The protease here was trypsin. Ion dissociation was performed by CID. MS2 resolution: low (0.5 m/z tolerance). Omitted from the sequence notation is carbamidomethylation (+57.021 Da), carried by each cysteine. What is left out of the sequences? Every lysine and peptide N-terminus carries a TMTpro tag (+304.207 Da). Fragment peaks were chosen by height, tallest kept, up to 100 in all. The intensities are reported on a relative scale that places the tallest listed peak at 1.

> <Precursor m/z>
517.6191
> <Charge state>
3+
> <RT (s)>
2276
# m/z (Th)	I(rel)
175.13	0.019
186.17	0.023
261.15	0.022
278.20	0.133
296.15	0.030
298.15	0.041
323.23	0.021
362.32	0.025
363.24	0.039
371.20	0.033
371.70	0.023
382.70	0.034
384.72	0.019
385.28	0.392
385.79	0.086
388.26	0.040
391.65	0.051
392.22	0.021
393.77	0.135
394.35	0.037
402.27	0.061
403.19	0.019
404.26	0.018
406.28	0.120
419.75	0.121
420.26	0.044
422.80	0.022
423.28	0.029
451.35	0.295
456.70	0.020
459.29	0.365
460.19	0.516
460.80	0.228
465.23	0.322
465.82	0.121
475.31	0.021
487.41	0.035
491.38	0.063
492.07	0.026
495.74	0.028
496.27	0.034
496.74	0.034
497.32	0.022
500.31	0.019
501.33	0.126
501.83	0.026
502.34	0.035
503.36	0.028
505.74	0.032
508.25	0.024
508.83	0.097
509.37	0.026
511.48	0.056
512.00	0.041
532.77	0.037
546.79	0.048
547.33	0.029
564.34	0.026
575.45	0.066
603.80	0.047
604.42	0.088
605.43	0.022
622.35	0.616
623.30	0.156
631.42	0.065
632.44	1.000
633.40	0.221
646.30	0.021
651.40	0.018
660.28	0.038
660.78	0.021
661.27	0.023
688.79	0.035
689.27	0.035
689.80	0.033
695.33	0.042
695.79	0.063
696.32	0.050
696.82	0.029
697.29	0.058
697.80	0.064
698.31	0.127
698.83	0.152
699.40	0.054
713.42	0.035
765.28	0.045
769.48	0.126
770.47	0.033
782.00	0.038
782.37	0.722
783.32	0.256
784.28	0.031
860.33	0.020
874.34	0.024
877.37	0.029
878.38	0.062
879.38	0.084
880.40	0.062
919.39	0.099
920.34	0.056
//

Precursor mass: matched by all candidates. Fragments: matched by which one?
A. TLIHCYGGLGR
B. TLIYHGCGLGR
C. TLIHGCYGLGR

Result: A, TLIHCYGGLGR. Ion matches (b and y): 18 for A, 11 for B and 15 for C.

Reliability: very high
Peak annotations: {"175.13": "y1 +R", "402.27": "y4 +GLG", "459.29": "y5 +G", "622.35": "y6 +Y", "782.37": "y7 +C", "391.65": "y7²⁺", "919.39": "y8 +H", "460.19": "y8²⁺", "406.28": "b1 +T", "632.44": "b3 +LI", "769.48": "b4 +H", "385.28": "b4²⁺", "465.23": "b5²⁺ +C", "501.33": "b2-H2O", "491.38": "a2", "604.42": "a3", "403.19": "y4+i", "623.30": "y6+i", "633.40": "b3+i", "770.47": "b4+i", "783.32": "y7+i", "920.34": "y8+i"}